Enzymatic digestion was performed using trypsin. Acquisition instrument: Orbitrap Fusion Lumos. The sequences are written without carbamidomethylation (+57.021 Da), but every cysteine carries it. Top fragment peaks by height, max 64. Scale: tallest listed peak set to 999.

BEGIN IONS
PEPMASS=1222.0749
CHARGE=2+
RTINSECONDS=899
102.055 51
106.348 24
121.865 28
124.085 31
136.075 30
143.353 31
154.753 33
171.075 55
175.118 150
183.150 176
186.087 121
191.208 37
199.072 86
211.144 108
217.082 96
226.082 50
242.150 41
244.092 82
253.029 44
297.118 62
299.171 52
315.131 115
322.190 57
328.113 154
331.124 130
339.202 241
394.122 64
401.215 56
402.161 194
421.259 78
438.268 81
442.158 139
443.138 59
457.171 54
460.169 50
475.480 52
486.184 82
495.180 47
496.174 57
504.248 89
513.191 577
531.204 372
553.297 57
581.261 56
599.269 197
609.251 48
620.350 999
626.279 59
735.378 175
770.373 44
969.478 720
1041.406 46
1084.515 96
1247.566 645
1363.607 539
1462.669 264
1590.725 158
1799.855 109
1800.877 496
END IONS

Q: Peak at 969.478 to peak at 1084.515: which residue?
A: Measured gap 115.037 versus residue mass 115.027: a match to aspartate (D).

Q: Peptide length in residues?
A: Peptide length = 21 residues.

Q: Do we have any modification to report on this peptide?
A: No reportable modification.

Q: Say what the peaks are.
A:
  175.118 y1 +R
  322.190 y2 +F
  421.259 y3 +V
  620.350 y5 +AQ
  735.378 y6 +D
  969.478 y8 +AY
  1084.515 y9 +D
  1247.566 y10 +Y
  1799.855 y15
  217.082 b2 +ES
  460.169 b4 +EN
  531.204 b5 +A
  199.072 b2-H2O
  328.113 b3-H2O
  442.158 b4-H2O
  443.138 b4-NH3
  513.191 b5-H2O
  626.279 b6-H2O
  102.055 a1
  183.150 int LP-CO
  186.087 int NA
  211.144 int LP
  226.082 int EN-H2O
  242.150 int IQ
  244.092 int EN
  297.118 int ENA-H2O
  299.171 int NAL
  315.131 int ENA
  331.124 int SEN
  339.202 int PIQ
  394.122 int DYD
  402.161 int SENA
  438.268 int PIQV
  553.297 int PIQVD
  136.075 imm Y

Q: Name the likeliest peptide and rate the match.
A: ESENALPIQVDYDAYDAQVFR
ID confidence: almost certain, 99%

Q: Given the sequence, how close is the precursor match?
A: The m/z calculates to 1222.0742, so the error is +0.5 ppm.

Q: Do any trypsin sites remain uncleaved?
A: None present.

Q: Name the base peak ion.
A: You are looking at y5 at m/z 620.350, which corresponds to the last 5 residues (AQVFR), charge 1+.

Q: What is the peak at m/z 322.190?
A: Peak m/z 322.190 -> y2: the last 2 residues (FR), charge 1+.